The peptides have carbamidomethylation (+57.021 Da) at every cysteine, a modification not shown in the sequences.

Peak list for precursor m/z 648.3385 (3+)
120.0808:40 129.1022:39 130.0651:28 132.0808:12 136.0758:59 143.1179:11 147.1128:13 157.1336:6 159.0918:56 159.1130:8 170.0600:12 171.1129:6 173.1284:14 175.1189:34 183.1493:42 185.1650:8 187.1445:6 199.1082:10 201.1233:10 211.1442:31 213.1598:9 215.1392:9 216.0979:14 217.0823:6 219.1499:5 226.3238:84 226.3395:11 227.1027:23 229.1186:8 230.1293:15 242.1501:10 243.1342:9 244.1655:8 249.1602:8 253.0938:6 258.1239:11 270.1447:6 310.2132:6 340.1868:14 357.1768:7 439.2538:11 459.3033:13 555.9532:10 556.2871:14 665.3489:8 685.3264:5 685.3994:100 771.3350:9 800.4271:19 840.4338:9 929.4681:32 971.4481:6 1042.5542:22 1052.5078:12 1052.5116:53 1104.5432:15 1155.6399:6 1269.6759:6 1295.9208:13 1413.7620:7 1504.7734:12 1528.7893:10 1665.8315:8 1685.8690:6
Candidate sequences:
* WASSLENLLEDPEGVKR	0.90
PTMs: none | Calculated monoisotopic mass: 1941.9796 Da | Error: +7.2 ppm | Intensity explained: 30% | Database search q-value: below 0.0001 | Precursor neutral mass: 1941.994 Da | Residues the ladder does not order: W1-A2, S3-E6, P12-E13, G14-K16
Matched peaks:
120.0808 40 ?
129.1022 39 ?
130.0651 28 ?
132.0808 12 ?
136.0758 59 ?
143.1179 11 ?
147.1128 13 ?
157.1336 6 ?
159.0918 56 imm(W)
159.1130 8 ?
170.0600 12 ?
171.1129 6 ?
173.1284 14 ?
175.1189 34 y1
183.1493 42 ?
185.1650 8 ?
187.1445 6 ?
199.1082 10 ?
201.1233 10 ?
211.1442 31 ?
213.1598 9 ?
215.1392 9 ?
216.0979 14 ?
217.0823 6 ?
219.1499 5 ?
226.3238 84 ?
226.3395 11 ?
227.1027 23 ?
229.1186 8 ?
230.1293 15 a2
242.1501 10 ?
243.1342 9 ?
244.1655 8 ?
249.1602 8 ?
253.0938 6 ?
258.1239 11 b2
270.1447 6 ?
310.2132 6 ?
340.1868 14 ?
357.1768 7 LEN internal
439.2538 11 ?
459.3033 13 y4
555.9532 10 ?
556.2871 14 ?
665.3489 8 ?
685.3264 5 ?
685.3994 100 y6
771.3350 9 b7-NH3
800.4271 19 y7
840.4338 9 ?
929.4681 32 y8
971.4481 6 ?
1042.5542 22 y9
1052.5078 12 ?
1052.5116 53 ?
1104.5432 15 ?
1155.6399 6 y10
1269.6759 6 y11
1295.9208 13 ?
1413.7620 7 ?
1504.7734 12 ?
1528.7893 10 ?
1665.8315 8 ?
1685.8690 6 y15

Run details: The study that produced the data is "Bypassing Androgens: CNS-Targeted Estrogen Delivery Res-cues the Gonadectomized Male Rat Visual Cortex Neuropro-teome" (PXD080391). Sample from Rattus norvegicus. Experimental condition: strain: Brown Norway; material: visual cortex; treatment: orchiectomy. Proteins were cut into peptides with trypsin. Spectrometer: Orbitrap Exploris 480.